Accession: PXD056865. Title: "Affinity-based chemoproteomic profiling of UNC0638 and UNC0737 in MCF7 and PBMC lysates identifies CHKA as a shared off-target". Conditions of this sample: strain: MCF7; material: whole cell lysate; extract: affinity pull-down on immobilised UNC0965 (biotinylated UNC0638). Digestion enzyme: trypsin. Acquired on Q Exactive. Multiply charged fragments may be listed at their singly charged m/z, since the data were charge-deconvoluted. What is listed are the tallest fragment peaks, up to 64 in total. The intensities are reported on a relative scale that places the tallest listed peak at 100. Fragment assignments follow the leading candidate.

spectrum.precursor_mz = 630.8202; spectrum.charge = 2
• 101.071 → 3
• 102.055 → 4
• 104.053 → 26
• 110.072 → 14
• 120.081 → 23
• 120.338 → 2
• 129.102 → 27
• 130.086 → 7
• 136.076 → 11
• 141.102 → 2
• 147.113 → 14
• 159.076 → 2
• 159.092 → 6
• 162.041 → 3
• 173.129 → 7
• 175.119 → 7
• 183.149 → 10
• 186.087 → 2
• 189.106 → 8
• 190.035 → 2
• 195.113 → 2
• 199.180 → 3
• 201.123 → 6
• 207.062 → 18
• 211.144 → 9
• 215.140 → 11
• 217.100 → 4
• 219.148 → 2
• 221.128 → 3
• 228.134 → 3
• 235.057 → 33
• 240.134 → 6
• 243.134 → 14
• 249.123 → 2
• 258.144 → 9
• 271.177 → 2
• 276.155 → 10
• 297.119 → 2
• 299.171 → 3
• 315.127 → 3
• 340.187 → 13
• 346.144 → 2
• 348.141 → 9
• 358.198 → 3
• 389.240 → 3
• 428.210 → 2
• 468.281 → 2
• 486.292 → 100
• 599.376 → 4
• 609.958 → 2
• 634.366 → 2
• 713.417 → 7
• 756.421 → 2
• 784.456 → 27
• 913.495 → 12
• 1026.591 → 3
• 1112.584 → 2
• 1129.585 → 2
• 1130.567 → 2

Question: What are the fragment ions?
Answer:
102.06 → imm. E
104.05 → imm. M
129.10 → y1-H2O
130.09 → y1-NH3
147.11 → y1
183.15 → IP-CO internal
186.09 → AN internal
189.11 → CL-CO internal
207.06 → a2
211.14 → IP internal
215.14 → LE-CO internal
217.10 → CL internal
228.13 → NI internal
235.06 → b2
243.13 → LE internal
258.14 → y2-H2O
276.16 → y2
299.17 → ANI internal
340.19 → PLE internal
346.14 → CLE internal
348.14 → b3
389.24 → y3
468.28 → y4-H2O
486.29 → y4
599.38 → y5
713.42 → y6
784.46 → y7
913.50 → y8
1026.59 → y9
1129.59 → y10

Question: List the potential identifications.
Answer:
  MCLEANIPLEK: almost certain, 99%

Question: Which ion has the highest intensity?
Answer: The signal at m/z 486.292 corresponds to y4, namely the last 4 residues (PLEK), charge 1+.

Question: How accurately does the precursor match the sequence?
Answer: That is an error of +0.4 ppm, since the calculated m/z is 630.8200.